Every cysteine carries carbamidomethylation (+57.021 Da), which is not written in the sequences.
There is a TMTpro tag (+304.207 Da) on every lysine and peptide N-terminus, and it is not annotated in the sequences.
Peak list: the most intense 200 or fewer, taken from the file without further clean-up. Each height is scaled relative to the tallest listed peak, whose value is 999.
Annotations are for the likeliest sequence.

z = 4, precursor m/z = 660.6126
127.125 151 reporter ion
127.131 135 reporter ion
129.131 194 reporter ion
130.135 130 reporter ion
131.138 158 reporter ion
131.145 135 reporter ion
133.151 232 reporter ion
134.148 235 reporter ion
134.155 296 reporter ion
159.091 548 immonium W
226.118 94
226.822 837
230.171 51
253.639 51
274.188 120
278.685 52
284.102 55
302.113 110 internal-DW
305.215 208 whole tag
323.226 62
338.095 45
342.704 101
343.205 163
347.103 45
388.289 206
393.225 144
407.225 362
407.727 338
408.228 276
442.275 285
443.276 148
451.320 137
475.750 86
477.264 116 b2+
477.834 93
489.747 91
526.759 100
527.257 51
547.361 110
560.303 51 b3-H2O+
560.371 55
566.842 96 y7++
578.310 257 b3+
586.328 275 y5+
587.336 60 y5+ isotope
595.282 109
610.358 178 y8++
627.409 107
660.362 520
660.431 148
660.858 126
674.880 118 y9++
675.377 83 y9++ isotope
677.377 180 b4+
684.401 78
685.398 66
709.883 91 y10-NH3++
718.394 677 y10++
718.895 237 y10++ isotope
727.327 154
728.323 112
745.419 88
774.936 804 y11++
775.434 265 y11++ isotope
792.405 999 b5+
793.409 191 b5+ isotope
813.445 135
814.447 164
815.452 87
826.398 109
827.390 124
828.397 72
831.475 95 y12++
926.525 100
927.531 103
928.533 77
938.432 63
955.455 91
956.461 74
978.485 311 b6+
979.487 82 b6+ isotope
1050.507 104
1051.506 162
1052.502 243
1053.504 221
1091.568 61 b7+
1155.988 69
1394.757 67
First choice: GDTVDWILSESNKPTVNR 0.99
Modifications: only the fixed ones
Formula: C103[13C]14H189N27[15N]4O37
Monoisotopic mass: 2638.4212 Da
Error: +0.0 ppm
Intensity explained: 50%
Bonds covered: 11 of 17
Protein: Phospholipase D family protein (Bd1516, Q6MMV7)
Protein positions: 630-647
Precursor neutral mass: 2638.421 Da
Order not shown by the fragments: G1-D2, N12-K13, P14-R18
Likely interfering peptide: HIEELPQVMSDAFR [z=3] - 393.225 y3+, 595.282 y5+, 684.401 b3+, 813.445 b4+, 926.525 b5+, 1050.507 y9+

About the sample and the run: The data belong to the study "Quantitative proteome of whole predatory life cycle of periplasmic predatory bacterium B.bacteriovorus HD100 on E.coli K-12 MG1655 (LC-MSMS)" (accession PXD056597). Sample origin: Bdellovibrio bacteriovorus HD100. The sample: strain: HD100 and K-12 MG1655; material: cell pellet; genotype: wild type; medium: Ca/HEPES buffer. Cleavage enzyme: trypsin. Instrument used: Orbitrap Fusion Lumos.